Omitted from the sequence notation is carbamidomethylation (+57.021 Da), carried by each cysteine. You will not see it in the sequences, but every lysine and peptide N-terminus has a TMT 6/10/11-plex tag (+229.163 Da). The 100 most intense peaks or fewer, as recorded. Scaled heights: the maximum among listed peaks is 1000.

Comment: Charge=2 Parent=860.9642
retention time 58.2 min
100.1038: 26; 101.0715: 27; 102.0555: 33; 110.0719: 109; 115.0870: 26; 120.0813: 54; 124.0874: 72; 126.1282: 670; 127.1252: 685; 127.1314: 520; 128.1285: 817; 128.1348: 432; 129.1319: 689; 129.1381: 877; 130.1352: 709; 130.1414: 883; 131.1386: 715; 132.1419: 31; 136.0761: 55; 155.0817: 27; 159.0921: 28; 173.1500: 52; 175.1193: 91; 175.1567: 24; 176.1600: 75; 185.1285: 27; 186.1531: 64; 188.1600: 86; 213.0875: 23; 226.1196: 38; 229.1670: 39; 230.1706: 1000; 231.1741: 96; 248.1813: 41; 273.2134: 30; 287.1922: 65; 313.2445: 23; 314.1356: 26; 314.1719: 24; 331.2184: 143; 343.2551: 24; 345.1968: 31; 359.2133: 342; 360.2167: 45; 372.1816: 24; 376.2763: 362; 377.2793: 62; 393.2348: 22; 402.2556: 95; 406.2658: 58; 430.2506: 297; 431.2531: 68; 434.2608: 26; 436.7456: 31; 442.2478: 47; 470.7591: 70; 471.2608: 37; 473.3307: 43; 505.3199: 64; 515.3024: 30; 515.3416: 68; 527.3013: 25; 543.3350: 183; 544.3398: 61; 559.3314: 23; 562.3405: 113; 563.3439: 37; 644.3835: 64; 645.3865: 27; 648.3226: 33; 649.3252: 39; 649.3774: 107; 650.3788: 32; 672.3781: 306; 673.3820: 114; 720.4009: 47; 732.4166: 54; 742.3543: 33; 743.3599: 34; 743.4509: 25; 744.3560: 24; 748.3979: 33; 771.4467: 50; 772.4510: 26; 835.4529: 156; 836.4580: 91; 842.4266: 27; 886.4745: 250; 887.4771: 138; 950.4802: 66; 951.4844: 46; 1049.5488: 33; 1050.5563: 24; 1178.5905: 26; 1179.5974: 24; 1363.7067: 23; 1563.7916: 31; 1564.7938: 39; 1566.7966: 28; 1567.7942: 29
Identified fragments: [(376.2763, "y1 +K"), (505.3199, "y2 +E"), (562.3405, "y3 +G"), (649.3774, "y4 +S"), (835.4529, "y5 +W"), (950.4802, "y6 +D"), (1049.5488, "y7 +V"), (1178.5905, "y8 +E"), (359.2133, "b1 +E"), (430.2506, "b2 +A"), (543.3350, "b3 +L"), (672.3781, "b4 +E"), (771.4467, "b5 +V"), (886.4745, "b6 +D"), (331.2184, "a1"), (402.2556, "a2"), (515.3416, "a3"), (644.3835, "a4"), (743.4509, "a5"), (185.1285, "internal AL"), (314.1719, "internal ALE"), (102.0555, "Imm-E"), (159.0921, "Imm-W"), (230.1706, "intact tag"), (126.1282, "reporter ion"), (127.1252, "reporter ion"), (127.1314, "reporter ion"), (128.1285, "reporter ion"), (128.1348, "reporter ion"), (129.1319, "reporter ion"), (129.1381, "reporter ion"), (130.1352, "reporter ion"), (130.1414, "reporter ion"), (131.1386, "reporter ion"), (132.1419, "reporter ion iso1"), (231.1741, "intact tag iso1"), (360.2167, "b1 iso1"), (377.2793, "y1 iso1"), (431.2531, "b2 iso1"), (544.3398, "b3 iso1"), (563.3439, "y3 iso1"), (645.3865, "a4 iso1"), (650.3788, "y4 iso1"), (673.3820, "b4 iso1"), (772.4510, "b5 iso1"), (836.4580, "y5 iso1"), (887.4771, "b6 iso1"), (951.4844, "y6 iso1"), (1050.5563, "y7 iso1"), (1179.5974, "y8 iso1")]
Top candidate: EALEVDWSGEK
Certainty: almost certain
Modified residues: only the fixed ones | Theoretical neutral mass: 1719.9085 Da | Mass error: +3.1 ppm | Intensity explained: 85% | Taxon: Mus musculus | Observed mass: 1719.914 Da | Order not fixed by the main ion series: none

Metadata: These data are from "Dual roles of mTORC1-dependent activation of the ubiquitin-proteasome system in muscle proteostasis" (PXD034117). The specimen is from Mus musculus. Sample conditions: material: skeletal muscle. Digest: trypsin. MS instrument: Q Exactive HF.